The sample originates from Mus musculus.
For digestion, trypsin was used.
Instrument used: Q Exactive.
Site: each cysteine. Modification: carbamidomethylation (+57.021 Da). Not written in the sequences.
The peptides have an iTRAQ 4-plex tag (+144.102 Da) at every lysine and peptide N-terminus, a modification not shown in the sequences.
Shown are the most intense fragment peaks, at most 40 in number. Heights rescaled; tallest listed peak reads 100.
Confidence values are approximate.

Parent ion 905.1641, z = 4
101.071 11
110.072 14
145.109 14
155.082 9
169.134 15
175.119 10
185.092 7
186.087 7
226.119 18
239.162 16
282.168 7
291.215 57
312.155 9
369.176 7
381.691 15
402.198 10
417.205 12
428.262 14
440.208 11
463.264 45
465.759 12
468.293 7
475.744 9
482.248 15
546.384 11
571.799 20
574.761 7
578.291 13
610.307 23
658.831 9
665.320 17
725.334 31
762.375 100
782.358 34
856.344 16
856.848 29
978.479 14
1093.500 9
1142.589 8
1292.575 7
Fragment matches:
101.071 → imm Q
110.072 → imm H
145.109 → whole tag
155.082 → internal GP
185.092 → internal PS
186.087 → internal GQ
282.168 → b1
291.215 → y1
312.155 → internal PVD
369.176 → internal N[Deamidated]GPV
381.691 → y6 2+
440.208 → b7 2+
463.264 → y3
482.248 → b3
578.291 → y4
610.307 → b4
665.320 → y5
725.334 → b5
762.375 → y6
782.358 → b6
978.479 → b8
1093.500 → b9
Candidate: HAEQN[Deamidated]GPVDGQGDNPGSQAAEHGADTAVPSDGDK
Certainty: probable, 90%
Modifications: deamidation on N5; Chemical formula: C141[13C]6H225N45[15N]2O60; Calculated mass: 3616.6142 Da; Mass error: +3.6 ppm; Backbone bonds with an ion: 13 of 33; Organism: Mus musculus; Measured neutral mass: 3616.627 Da; Residues whose order the peaks leave open: A2-E3, G10-V28, G32-D33